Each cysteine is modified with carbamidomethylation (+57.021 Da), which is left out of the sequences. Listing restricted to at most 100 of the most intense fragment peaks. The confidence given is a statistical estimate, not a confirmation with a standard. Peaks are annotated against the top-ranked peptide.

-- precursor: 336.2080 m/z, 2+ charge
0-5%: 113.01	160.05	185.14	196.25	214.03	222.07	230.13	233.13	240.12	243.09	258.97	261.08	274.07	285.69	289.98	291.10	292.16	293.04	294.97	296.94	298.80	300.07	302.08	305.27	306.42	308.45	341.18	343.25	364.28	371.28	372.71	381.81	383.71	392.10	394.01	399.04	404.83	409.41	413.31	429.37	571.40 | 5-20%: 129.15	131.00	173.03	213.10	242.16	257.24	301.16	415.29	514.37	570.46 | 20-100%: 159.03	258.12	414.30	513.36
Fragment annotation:
| m/z | ion |
|---|---|
| 173.03 | y2 |
| 301.16 | y3 |
| 414.30 | y4 |
| 513.36 | y5 |
| 257.24 | y5^2 |
| 570.46 | y6 |
| 285.69 | y6^2 |
| 159.03 | b2 |
| 258.12 | b3 |
| 371.28 | b4 |
| 240.12 | b3-H2O |
| 131.00 | a2 |
| 230.13 | a3 |
| 415.29 | y4 13C |
| 514.37 | y5 13C |
| 571.40 | y6 13C |
What it could be: {"TGVIKPG": "very strong"}
PTMs: none | Mass error: +0.1 ppm | Measured neutral mass: 670.401 Da | Peptide ends: one end was not made by the enzyme | Order not shown by the fragments: P6-G7

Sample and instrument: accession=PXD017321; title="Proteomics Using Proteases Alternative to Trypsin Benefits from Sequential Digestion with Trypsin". Organism of origin: Schizosaccharomyces pombe OY26. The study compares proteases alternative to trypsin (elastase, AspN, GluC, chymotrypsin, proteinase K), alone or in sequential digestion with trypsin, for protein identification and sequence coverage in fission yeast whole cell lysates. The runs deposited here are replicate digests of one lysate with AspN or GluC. Conditions of this sample: strain: oy26; material: whole cell lysate; extract: in-gel digest with GluC. Proteolytic enzyme: Glu-C. Note that the data were acquired on LTQ Orbitrap Elite with CID fragmentation. Fragment masses are of low resolution, good to about 0.5 m/z.